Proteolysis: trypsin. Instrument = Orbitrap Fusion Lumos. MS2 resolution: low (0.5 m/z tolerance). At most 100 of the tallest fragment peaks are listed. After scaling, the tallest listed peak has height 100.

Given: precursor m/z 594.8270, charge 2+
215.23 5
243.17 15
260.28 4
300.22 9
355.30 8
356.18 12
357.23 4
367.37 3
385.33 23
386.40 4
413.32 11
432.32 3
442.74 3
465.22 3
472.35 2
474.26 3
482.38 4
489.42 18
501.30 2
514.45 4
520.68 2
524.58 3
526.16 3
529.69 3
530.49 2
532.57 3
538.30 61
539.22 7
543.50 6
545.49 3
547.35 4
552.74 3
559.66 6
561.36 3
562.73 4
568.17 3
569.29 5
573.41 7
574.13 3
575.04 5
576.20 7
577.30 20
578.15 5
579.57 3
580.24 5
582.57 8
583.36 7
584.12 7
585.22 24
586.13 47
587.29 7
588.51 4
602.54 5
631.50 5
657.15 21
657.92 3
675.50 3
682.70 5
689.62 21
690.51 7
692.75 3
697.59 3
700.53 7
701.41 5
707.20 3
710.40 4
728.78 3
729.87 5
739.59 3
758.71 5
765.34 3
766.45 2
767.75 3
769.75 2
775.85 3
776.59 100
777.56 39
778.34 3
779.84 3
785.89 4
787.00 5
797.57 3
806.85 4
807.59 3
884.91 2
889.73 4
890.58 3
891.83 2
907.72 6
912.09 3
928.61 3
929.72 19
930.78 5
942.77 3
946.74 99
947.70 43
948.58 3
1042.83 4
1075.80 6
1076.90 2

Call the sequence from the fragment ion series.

Precursor m/z 594.8270 at 2+ works out to 1187.639 Da neutral mass.

Starting from water plus a proton (19.018), the y series reads from the C-terminus:
y2 260.28: +241.26 = perhaps K/Q + L/I (order unknown)
y4 432.32: +172.04 = perhaps A + T, or D + G (order unknown)
y5 489.42: +57.10 = G
y6 602.54: +113.12 = L/I
y7 689.62: +87.08 = S
y8 776.59: +86.97 = S
y9 889.73: +113.14 = L/I
y10 946.74: +57.01 = G
y11 1075.80: +129.06 = E
Taking the last y ion from MH+ leaves 112.85 = L/I

Take a proton (1.007) as the start and read the b series from the N-terminus:
b2 243.17: +242.16 = perhaps E + L/I, or K/Q + N (order unknown)
b3 300.22: +57.05 = G
b4 413.32: +113.10 = L/I
b? 700.53: +287.21 = perhaps M + R, or T + W (order unknown)
b? 1042.83: +342.30 = perhaps R + W (order unknown)
Subtract the last b ion from the whole peptide (MH+, less water): 127.81 = K/Q

The complement of y 260.28 lies 113.46 from b 1042.83: L/I

Reading, N- to C-terminus: LEGLSSLG{172.04}L(K/Q) (unresolved stretches are given as masses). Any L could be I.

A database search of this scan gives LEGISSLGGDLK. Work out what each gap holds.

172.04: GD, 172.048 by calculation
Whole peptide: calculated 1187.640 Da, measured 1187.639.

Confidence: confident, 99%
Peaks accounted for: {"a2": 215.23, "b2": 243.17, "y2": 260.28, "b3": 300.22, "a4": 385.33, "b4": 413.32, "y4": 432.32, "b5-H2O": 482.38, "y5": 489.42, "y11^2": 538.30, "precursor-H2O^2": 586.13, "y6": 602.54, "y7": 689.62, "y7 M+1": 690.51, "b7": 700.53, "b8-H2O": 739.59, "y8": 776.59, "y8 M+1": 777.56, "y9": 889.73, "y9 M+1": 890.58, "y10-H2O": 928.61, "b10 or y10-NH3": 929.72, "y10": 946.74, "y10 M+1": 947.70, "b11": 1042.83, "y11": 1075.80, "y11 M+1": 1076.90}